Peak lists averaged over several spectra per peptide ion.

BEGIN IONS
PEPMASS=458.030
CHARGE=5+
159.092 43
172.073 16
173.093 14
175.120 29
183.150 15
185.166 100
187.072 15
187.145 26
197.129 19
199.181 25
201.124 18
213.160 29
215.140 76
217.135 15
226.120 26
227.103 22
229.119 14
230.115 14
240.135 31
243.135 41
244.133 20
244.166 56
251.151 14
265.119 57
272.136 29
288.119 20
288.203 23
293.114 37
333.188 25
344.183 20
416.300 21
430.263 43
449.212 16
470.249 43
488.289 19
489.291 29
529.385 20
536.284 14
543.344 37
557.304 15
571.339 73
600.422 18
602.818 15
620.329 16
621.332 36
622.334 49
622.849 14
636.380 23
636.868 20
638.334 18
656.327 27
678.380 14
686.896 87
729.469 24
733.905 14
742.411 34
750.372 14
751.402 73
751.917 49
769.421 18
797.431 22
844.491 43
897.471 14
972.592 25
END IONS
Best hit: ITAGVHAEN[Deamidated]GHMAVQLWHTGR
Est. probability: 0.90
Mods: deamidation on N9
Share of listed intensity explained: 21%
Cleavages seen: 7 of 20
Protein match: N-ethylmaleimide reductase (nemA, P77258)
Protein positions: 87-107
Taxon: Escherichia coli
Order taken from the database: I1-T2, A3-V14, T19-G20
Peak identities:
159.092: immonium W
175.120: y1
187.145: a2
197.129: b2-H2O
215.140: b2
230.115: int TAG
333.188: y3
470.249: y4
656.327: y5
751.402: y6-H2O
769.421: y6
897.471: y7

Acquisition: Sample: Escherichia coli. Acquired with HCD fragmentation.